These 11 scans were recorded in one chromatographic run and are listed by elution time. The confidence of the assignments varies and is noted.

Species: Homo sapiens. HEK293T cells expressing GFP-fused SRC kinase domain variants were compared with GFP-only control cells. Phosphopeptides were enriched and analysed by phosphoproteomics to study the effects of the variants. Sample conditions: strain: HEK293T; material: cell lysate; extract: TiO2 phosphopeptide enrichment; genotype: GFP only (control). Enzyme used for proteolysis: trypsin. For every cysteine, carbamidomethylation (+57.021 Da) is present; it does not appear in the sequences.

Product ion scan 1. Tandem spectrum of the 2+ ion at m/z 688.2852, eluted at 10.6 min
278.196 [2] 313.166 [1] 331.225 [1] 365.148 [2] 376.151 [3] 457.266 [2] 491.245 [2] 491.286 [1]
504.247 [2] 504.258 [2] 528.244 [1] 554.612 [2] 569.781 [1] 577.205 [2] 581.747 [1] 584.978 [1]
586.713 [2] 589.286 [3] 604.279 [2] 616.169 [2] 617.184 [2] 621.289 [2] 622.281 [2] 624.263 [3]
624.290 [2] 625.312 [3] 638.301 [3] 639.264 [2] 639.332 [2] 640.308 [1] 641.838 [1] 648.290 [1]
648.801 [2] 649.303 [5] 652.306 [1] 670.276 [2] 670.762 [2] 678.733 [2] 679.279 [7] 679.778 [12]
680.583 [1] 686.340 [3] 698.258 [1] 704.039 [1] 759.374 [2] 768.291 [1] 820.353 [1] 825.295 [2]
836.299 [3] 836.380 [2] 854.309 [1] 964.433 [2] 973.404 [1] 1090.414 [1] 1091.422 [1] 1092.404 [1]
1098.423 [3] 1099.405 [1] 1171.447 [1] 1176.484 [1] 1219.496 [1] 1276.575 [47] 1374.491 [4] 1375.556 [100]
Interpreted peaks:
m/z 504.247: y4+
m/z 836.380: y8+
m/z 1090.414: y10+
m/z 698.258: b6+
m/z 1098.423: b10+
m/z 854.309: b8-H2O+
m/z 679.279: prec-H2O++
m/z 679.778: prec-NH3++
m/z 1375.556: prec+
m/z 1091.422: y10+ isotope
Proposed peptide: ERSS[Phospho]SASSPEMK
Probability: 0.45
Alternatives: ERS[Phospho]SSASSPEMK 0.40
Same sequence; the site is what is uncertain.
Protein's organism: Homo sapiens

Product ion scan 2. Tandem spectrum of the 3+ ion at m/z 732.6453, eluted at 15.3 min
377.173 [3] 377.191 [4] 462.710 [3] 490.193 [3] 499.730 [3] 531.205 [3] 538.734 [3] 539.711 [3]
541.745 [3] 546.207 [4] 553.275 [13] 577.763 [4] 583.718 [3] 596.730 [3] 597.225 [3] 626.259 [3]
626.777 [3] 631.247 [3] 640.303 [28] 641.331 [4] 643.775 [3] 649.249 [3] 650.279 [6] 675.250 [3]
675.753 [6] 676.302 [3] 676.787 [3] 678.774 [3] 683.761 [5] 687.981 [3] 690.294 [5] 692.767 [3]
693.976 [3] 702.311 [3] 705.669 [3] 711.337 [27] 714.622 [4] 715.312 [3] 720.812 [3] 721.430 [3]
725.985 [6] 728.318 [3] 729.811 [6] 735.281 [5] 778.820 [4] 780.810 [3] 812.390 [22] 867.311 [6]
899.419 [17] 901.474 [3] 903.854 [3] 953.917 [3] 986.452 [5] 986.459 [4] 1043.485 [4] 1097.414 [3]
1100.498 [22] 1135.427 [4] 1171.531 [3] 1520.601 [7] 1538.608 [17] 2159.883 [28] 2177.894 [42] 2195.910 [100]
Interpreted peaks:
m/z 553.275: y5+
m/z 640.303: y6+
m/z 711.337: y7+
m/z 812.390: y8+
m/z 899.419: y9+
m/z 986.452: y10+
m/z 1043.485: y11+
m/z 1100.498: y12+
m/z 1171.531: y13+
m/z 867.311: b7+
m/z 649.249: b13++
m/z 692.767: b14++
m/z 903.854: b18++
m/z 541.745: y12-H2O++
m/z 577.763: y13-NH3++
m/z 499.730: b10-H3PO4++
m/z 539.711: b10-H2O++
m/z 1135.427: b11-H2O+
m/z 596.730: b12-H2O++
m/z 597.225: b12-NH3++
m/z 643.775: b14-H3PO4++
m/z 683.761: b14-H2O++
m/z 1538.608: b16-H2O+
m/z 729.811: b16-H3PO4++
m/z 2195.910: prec+
Proposed peptide: EDKS[Phospho]PETGTAGGSSTASYSAGR
Probability: 0.95
Cleavages seen: 11 of 21
Protein's organism: Homo sapiens

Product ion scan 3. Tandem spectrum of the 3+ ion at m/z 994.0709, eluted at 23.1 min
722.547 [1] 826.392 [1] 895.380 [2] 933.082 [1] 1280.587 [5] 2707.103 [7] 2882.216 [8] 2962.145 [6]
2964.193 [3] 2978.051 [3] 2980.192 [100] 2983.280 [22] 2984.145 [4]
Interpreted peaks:
m/z 2707.103: y23+
m/z 826.392: b8+
m/z 2980.192: prec+
Proposed peptide: DSAPELNVSS[Phospho]S[Phospho]ETEEDKEEAKPDGEK
Probability: 0.10
Alternatives: DSAPELNVS[Phospho]S[Phospho]SETEEDKEEAKPDGEK 0.10; DSAPELNVS[Phospho]SS[Phospho]ETEEDKEEAKPDGEK 0.10; DSAPELNVSS[Phospho]SET[Phospho]EEDKEEAKPDGEK 0.05
Same sequence; the site is what is uncertain.

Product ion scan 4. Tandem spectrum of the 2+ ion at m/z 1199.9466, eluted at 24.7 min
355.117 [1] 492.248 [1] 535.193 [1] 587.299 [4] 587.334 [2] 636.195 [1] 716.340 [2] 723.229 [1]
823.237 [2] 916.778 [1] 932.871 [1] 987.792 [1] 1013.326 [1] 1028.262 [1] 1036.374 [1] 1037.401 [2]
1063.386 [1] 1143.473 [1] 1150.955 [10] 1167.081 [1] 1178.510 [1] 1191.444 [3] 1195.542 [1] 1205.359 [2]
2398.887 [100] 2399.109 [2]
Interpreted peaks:
m/z 587.299: y5+
m/z 716.340: y6+
m/z 1195.542: y11+
m/z 636.195: b6+
m/z 723.229: b7+
m/z 1178.510: y11-NH3+
m/z 1150.955: prec-H3PO4++
m/z 1191.444: prec-NH3++
m/z 2398.887: prec+
Proposed peptide: EDSCSGSDAGS[Phospho]AAGSTYEPSPMR
Probability: 0.45
Alternatives: EDSCSGS[Phospho]DAGSAAGSTYEPSPMR 0.05
Same sequence; the site is what is uncertain.

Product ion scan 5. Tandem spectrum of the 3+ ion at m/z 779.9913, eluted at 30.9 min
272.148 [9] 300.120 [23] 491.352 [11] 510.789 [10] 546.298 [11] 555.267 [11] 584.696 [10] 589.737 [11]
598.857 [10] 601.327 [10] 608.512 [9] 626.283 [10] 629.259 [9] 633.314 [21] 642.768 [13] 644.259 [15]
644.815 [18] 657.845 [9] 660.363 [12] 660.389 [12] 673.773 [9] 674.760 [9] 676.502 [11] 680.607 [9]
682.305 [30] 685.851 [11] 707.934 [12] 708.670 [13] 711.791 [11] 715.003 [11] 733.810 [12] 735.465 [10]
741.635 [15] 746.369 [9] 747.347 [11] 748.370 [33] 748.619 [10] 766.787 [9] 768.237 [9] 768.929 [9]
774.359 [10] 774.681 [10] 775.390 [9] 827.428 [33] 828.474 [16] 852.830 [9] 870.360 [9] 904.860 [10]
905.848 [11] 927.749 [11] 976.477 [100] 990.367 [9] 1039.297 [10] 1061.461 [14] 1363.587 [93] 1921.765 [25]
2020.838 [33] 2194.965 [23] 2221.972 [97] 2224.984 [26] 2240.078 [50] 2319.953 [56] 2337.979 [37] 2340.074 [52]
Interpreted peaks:
m/z 660.363: y6+
m/z 775.390: y7+
m/z 904.860: y15++
m/z 1921.765: y16+
m/z 2020.838: y17+
m/z 1061.461: y18++
m/z 852.830: y14-NH3++
m/z 300.120: b3-H2O+
Proposed peptide: DTTVISHS[Phospho]PNTS[Phospho]YDTALEAR
Probability: 0.35
Alternatives: DTTVIS[Phospho]HSPNTS[Phospho]YDTALEAR 0.15; DTTVIS[Phospho]HS[Phospho]PNTSYDTALEAR 0.10; DTTVISHS[Phospho]PNT[Phospho]SYDTALEAR 0.10
Same sequence; the site is what is uncertain.

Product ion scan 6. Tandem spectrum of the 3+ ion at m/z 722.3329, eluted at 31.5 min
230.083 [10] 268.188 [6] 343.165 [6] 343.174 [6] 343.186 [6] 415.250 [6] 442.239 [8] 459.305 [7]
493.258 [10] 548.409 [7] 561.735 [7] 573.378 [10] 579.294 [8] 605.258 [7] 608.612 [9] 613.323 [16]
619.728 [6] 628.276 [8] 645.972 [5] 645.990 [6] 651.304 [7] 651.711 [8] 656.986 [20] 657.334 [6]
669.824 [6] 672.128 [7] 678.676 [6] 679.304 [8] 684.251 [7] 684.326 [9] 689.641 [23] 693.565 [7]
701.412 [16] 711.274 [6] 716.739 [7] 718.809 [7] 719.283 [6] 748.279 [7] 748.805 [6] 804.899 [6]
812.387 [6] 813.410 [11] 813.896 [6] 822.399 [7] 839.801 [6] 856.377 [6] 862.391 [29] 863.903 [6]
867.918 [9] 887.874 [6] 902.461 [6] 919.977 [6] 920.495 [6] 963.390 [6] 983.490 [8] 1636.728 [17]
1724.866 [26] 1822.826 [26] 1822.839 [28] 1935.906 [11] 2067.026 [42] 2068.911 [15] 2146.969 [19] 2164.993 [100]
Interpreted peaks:
m/z 718.809: y11++
m/z 1636.728: y13+
m/z 862.391: y14++
m/z 1822.839: y15+
m/z 1935.906: y16+
m/z 343.165: b3+
m/z 493.258: y8-H3PO4++
m/z 669.824: y11-H3PO4++
m/z 813.410: y14-H3PO4++
m/z 1724.866: y15-H3PO4+
m/z 2164.993: prec+
Proposed peptide: DNLVSSIHTDDS[Phospho]LEVERR
Probability: 0.85
Alternatives: DNLVSSIHT[Phospho]DDSLEVERR 0.05
Same sequence; the site is what is uncertain.
Cleavages seen: 5 of 17
Protein's organism: Homo sapiens

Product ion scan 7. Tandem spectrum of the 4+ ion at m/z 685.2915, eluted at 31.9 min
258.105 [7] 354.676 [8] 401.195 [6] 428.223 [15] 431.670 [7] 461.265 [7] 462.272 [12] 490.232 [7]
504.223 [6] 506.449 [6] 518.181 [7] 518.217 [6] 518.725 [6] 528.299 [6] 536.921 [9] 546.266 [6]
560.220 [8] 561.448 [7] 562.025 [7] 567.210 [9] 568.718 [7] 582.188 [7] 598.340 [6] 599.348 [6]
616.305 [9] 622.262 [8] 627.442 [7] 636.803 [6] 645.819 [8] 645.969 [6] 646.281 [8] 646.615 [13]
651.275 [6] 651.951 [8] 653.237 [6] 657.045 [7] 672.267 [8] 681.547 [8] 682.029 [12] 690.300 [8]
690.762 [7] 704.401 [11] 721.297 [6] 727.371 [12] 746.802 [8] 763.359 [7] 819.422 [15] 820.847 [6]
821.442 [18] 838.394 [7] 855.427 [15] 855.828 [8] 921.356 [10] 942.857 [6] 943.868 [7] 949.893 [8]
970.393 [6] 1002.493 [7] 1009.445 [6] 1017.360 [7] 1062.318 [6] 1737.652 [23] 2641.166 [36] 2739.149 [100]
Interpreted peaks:
m/z 428.223: y4+
m/z 727.371: y7+
m/z 855.427: y8+
m/z 1002.493: y9+
m/z 838.394: y8-NH3+
m/z 518.217: b9-NH3++
Proposed peptide: RVNSNGKES[Phospho]PGSS[Phospho]EFFQEAVSHGK
Probability: 0.25
Alternatives: RVNSNGKES[Phospho]PGS[Phospho]SEFFQEAVSHGK 0.20; RVNS[Phospho]NGKES[Phospho]PGSSEFFQEAVSHGK 0.10
Same sequence; the site is what is uncertain.

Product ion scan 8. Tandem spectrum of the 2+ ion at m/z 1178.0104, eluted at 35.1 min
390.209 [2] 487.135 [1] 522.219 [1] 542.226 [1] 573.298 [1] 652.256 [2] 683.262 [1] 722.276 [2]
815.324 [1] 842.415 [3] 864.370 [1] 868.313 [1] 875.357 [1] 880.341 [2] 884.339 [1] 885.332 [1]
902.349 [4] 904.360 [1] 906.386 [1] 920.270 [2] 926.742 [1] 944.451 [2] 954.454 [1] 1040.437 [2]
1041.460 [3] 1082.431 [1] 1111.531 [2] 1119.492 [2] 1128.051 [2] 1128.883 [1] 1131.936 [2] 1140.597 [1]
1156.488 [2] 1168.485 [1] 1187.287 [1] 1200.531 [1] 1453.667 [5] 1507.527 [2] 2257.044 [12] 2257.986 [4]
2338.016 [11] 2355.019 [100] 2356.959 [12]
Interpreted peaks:
m/z 390.209: y3+
m/z 954.454: y8+
m/z 1041.460: y9+
m/z 1156.488: y10+
m/z 1453.667: y13+
m/z 1040.437: y19++
m/z 652.256: b6+
m/z 902.349: b8+
m/z 722.276: b7-NH3+
m/z 884.339: b8-H2O+
m/z 885.332: b8-NH3+
m/z 1082.431: b10-H2O+
m/z 2355.019: prec+
Proposed peptide: FQSDSSSYPTVDSNS[Phospho]LLGQSR
Probability: 0.65
Alternatives: FQSDSSSYPTVDS[Phospho]NSLLGQSR 0.15; FQSDSSSYPTVDSNSLLGQS[Phospho]R 0.05
Same sequence; the site is what is uncertain.
Protein's organism: Homo sapiens

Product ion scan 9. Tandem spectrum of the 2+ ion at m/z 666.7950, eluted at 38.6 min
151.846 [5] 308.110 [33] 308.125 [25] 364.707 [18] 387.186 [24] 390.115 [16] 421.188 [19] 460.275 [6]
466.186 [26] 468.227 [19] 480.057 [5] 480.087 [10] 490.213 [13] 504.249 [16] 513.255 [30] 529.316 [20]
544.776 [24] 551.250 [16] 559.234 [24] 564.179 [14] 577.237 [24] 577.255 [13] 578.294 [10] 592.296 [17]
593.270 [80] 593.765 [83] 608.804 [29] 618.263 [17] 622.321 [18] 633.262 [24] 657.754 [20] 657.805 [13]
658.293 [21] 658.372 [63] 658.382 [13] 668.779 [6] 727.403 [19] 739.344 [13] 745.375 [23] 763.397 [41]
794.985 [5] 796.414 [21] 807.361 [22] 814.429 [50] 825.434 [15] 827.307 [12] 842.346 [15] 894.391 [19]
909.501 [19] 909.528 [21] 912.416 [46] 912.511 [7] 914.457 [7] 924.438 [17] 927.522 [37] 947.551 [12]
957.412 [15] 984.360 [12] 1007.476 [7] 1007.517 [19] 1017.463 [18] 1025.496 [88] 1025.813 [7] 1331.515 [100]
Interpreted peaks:
m/z 460.275: y4+
m/z 658.382: y6+
m/z 912.416: y8+
m/z 1025.496: y9+
m/z 513.255: y9++
m/z 593.270: y10++
m/z 308.110: b2+
m/z 421.188: b3+
m/z 727.403: y7-H3PO4+
m/z 807.361: y7-H2O+
m/z 814.429: y8-H3PO4+
m/z 894.391: y8-H2O+
m/z 927.522: y9-H3PO4+
m/z 1007.476: y9-H2O+
m/z 504.249: y9-H2O++
m/z 490.213: b4-H2O+
m/z 577.237: b5-H3PO4+
m/z 984.360: b8-H2O+
m/z 657.805: prec-H2O++
m/z 658.293: prec-NH3++
Proposed peptide: FCLSS[Phospho]PTEALK
Probability: 0.95
Cleavages seen: 5 of 10
Protein's organism: Homo sapiens

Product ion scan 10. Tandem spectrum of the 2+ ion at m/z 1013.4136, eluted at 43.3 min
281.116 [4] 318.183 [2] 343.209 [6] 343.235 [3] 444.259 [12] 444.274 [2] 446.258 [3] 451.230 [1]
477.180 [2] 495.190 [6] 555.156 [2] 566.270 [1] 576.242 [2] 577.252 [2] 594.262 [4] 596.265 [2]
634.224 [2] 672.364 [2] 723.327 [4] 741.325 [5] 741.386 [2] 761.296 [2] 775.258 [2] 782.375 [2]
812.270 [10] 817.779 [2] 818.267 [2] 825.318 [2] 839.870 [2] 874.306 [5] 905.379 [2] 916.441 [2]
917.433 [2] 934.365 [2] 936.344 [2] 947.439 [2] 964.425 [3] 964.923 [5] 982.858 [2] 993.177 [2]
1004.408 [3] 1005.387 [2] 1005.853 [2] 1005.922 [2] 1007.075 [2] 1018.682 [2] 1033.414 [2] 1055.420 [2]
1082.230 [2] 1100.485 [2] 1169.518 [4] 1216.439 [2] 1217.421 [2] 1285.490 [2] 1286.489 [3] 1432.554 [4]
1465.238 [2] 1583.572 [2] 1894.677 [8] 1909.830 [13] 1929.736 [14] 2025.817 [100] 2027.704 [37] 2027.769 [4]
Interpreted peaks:
m/z 343.209: y3+
m/z 444.259: y4+
m/z 672.364: y6+
m/z 916.441: y8+
m/z 1285.490: y11+
m/z 1432.554: y12+
m/z 839.870: y14++
m/z 905.379: y15++
m/z 495.190: b4+
m/z 594.262: b5+
m/z 741.325: b6+
m/z 1100.485: y10-H3PO4+
m/z 477.180: b4-H2O+
m/z 576.242: b5-H2O+
m/z 723.327: b6-H2O+
m/z 964.425: prec-H3PO4++
m/z 1004.408: prec-H2O++
m/z 2025.817: prec+
m/z 964.923: prec-H3PO4++ isotope
m/z 1286.489: y11+ isotope
Proposed peptide: ESMFVFSS[Phospho]DDEEVTPAR
Probability: 0.80
Alternatives: ESMFVFS[Phospho]SDDEEVTPAR 0.15
Same sequence; the site is what is uncertain.
Protein's organism: Homo sapiens

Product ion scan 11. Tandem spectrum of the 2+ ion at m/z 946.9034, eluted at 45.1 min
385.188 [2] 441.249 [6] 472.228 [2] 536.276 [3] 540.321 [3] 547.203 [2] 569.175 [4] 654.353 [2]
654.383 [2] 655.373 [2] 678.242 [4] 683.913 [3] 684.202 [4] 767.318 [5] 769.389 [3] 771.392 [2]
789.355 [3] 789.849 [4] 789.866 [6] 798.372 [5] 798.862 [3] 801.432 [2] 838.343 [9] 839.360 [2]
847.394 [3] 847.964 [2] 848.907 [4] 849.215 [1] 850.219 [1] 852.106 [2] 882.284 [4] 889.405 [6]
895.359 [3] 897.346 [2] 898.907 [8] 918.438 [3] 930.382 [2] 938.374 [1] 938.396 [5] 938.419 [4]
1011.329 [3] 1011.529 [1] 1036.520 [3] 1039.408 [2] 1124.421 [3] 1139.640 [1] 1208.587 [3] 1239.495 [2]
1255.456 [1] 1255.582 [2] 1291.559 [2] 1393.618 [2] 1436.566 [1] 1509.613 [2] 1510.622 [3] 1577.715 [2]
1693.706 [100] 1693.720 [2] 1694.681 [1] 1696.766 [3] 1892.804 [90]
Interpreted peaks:
m/z 441.249: y3+
m/z 540.321: y4+
m/z 654.353: y5+
m/z 769.389: y6+
m/z 1011.529: y8+
m/z 1255.582: y10+
m/z 1509.613: y12+
m/z 1693.706: y14+
m/z 882.284: b8+
m/z 1011.329: b9+
m/z 1124.421: b10+
m/z 798.372: y14-H3PO4++
m/z 838.343: y14-H2O++
m/z 938.396: prec-NH3++
m/z 1892.804: prec+
m/z 1510.622: y12+ isotope
Proposed peptide: AQPSSS[Phospho]EDELDNVFFK
Probability: 0.55
Alternatives: AQPSS[Phospho]SEDELDNVFFK 0.40
Same sequence; the site is what is uncertain.
Protein's organism: Homo sapiens